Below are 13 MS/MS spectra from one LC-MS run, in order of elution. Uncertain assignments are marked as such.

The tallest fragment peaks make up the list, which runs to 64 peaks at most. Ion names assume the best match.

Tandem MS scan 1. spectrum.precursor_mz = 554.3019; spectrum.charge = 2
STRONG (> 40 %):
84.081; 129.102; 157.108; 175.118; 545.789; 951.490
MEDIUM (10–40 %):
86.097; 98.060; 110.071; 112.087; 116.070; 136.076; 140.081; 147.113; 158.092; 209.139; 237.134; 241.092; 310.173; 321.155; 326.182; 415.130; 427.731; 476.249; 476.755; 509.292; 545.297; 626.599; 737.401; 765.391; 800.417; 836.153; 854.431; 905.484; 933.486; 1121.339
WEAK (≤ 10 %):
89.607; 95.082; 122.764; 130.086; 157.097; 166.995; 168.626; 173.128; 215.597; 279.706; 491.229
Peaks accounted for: [(175.118, "y1 +R"), (427.731, "y9++"), (951.490, "y10 +P"), (476.249, "y10++"), (509.292, "b5"), (765.391, "b8 +QGA"), (933.486, "b10 +PA"), (157.108, "y1-H2O"), (158.092, "y1-NH3"), (326.182, "y3-NH3"), (237.134, "b2-NH3"), (310.173, "b6-H2O++"), (737.401, "a8"), (545.297, "prec-H2O++"), (545.789, "prec-NH3++"), (112.087, "immonium R-NH3"), (476.755, "y10++ 13C")]
What it could be: {"RPPASQGAPAR": "strong"}
Backbone bonds with an ion: 5 of 10
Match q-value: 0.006
Protein's organism: Nitrospira moscoviensis

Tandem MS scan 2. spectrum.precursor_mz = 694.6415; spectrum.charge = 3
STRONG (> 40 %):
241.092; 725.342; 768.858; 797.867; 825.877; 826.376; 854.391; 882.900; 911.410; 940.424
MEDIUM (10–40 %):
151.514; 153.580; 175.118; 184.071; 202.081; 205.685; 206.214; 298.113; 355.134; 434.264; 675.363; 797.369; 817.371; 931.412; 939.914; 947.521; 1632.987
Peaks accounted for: -
What it could be: no reliable match

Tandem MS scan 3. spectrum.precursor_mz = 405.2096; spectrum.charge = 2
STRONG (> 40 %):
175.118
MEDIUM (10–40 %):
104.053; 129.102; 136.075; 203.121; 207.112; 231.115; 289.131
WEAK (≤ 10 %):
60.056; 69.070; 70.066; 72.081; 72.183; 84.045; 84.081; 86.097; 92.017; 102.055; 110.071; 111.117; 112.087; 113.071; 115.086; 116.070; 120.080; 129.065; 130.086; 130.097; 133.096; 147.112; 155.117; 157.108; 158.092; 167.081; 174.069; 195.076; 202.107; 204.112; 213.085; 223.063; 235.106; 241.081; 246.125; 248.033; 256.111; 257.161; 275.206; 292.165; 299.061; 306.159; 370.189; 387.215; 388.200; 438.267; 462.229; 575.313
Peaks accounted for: -
What it could be: no peptide assigned

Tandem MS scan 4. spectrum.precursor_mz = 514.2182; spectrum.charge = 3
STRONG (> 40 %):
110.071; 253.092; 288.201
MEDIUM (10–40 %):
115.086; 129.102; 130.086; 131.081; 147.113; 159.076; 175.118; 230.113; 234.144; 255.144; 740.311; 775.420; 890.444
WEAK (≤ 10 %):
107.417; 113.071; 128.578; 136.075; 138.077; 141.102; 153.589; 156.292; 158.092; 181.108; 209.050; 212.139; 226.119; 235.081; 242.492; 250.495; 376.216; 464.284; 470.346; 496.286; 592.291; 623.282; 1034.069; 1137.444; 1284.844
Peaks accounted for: -
What it could be: unidentified

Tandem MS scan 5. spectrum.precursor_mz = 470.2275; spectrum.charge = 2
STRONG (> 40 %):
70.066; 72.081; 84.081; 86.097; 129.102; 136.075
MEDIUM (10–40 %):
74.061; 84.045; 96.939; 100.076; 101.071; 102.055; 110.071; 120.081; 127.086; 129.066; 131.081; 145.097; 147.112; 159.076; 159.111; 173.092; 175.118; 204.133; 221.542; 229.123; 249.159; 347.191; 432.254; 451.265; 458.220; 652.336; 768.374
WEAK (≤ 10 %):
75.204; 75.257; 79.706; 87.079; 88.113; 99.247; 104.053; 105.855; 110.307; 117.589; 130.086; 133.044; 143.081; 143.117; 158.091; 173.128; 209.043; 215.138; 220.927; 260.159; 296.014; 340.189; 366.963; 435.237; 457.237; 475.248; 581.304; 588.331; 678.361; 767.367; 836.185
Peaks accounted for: [(175.118, "y1 +R"), (432.254, "y4 +GLS"), (652.336, "y6 +GY"), (767.367, "y7 +D"), (173.092, "b2 +AT"), (158.091, "y1-NH3"), (145.097, "a2"), (74.061, "immonium T"), (86.097, "immonium L/I"), (136.075, "immonium Y")]
What it could be: {"ATDGYGLSR": "weak"}

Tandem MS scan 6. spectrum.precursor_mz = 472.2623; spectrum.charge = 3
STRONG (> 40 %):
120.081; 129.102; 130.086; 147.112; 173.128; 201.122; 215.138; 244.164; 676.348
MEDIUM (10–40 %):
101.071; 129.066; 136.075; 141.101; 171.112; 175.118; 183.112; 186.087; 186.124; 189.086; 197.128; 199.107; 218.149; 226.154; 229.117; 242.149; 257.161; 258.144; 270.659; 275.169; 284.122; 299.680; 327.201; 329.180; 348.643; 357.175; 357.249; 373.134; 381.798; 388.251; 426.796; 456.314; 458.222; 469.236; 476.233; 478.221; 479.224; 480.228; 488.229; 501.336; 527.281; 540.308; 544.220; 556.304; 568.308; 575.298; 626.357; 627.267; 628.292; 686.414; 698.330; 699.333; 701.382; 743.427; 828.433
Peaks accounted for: [(175.118, "y1 +R"), (575.298, "y4 +DRE"), (676.348, "y5 +T"), (527.281, "b5"), (626.357, "b6 +V"), (556.304, "b10++"), (129.102, "a2")]
What it could be: {"GVDVRVLTDRER": "very weak"}
Likely also present: TPETDTSGQLIQK, 3+, precursor 473.24. Ions: y1 147.112, b2 199.107, y2 275.169, y3 388.251, y4 501.336, b5 544.220, y6 686.414

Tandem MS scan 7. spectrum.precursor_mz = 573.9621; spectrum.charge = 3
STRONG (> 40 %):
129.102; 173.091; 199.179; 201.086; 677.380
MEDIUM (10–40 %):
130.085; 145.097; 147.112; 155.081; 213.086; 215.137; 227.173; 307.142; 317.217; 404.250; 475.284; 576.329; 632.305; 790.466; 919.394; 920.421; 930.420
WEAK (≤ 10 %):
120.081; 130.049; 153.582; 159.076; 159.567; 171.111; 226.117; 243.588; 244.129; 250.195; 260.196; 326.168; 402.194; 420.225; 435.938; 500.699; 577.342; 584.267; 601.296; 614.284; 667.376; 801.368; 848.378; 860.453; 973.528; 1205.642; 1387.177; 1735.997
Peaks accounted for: -
What it could be: unidentified

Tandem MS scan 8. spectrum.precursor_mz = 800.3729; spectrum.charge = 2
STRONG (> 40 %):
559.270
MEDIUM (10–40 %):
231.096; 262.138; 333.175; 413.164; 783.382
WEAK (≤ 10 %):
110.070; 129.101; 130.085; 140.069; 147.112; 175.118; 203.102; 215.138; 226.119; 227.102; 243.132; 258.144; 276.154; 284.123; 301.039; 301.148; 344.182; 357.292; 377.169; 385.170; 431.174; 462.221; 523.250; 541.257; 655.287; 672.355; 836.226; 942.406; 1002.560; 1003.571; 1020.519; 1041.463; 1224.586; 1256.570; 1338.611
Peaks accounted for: -
What it could be: unidentified

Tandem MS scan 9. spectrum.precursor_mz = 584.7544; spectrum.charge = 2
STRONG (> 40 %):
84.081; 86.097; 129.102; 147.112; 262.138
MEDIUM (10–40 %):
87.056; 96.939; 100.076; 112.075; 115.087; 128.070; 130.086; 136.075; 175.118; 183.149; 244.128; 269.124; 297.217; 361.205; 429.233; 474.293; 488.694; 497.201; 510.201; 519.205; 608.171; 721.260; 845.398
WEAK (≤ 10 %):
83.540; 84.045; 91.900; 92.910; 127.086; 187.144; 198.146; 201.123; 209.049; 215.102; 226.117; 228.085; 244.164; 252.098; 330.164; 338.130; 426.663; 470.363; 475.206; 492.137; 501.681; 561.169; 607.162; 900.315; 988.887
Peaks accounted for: -
What it could be: none found

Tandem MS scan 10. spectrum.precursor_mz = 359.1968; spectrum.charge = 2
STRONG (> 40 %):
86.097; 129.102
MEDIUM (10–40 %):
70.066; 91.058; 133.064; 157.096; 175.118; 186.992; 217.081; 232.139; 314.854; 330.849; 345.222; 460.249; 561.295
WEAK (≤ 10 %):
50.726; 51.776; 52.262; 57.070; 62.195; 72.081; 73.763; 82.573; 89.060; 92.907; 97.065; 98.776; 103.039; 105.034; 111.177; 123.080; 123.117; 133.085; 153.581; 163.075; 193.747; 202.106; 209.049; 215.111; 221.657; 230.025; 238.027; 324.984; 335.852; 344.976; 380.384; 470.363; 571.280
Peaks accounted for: -
What it could be: no confident match

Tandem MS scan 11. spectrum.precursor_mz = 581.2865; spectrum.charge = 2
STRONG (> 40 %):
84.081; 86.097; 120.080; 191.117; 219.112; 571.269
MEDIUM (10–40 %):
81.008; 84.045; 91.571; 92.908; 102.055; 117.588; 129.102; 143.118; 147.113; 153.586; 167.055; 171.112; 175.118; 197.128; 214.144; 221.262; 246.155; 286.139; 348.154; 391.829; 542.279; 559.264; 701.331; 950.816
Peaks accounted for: -
What it could be: no reliable match

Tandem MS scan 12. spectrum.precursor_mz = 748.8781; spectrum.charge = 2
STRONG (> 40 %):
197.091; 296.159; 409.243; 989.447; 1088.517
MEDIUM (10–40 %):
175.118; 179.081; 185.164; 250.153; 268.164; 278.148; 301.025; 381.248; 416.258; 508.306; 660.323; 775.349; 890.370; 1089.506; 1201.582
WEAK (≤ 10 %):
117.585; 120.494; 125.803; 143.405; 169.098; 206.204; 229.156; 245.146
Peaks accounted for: -
What it could be: unassigned

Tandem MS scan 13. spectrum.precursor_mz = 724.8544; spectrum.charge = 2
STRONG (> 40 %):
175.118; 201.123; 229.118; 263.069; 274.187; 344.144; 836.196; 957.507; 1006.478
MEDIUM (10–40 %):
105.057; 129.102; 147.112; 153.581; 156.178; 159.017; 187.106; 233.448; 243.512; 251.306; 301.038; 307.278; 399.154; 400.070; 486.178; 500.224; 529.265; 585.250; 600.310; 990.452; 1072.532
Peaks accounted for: -
What it could be: no confident match

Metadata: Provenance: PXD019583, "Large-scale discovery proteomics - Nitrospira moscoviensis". Sample: Nitrospira moscoviensis. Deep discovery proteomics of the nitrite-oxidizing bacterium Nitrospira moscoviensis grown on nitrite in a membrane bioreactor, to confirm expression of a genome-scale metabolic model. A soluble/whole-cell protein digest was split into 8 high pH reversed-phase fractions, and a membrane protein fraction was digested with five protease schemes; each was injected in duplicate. Recorded for this sample: run type: fraction series; strain: M-1; genome: NZ_CP011801.1; material: cells; medium: NOB mineral salts medium with nitrite; setting: membrane bioreactor, steady state; extract: soluble protein fraction, high pH reversed-phase fractionated; fraction: high pH fraction 2. Digestion was done with trypsin. Spectra were acquired on Q Exactive.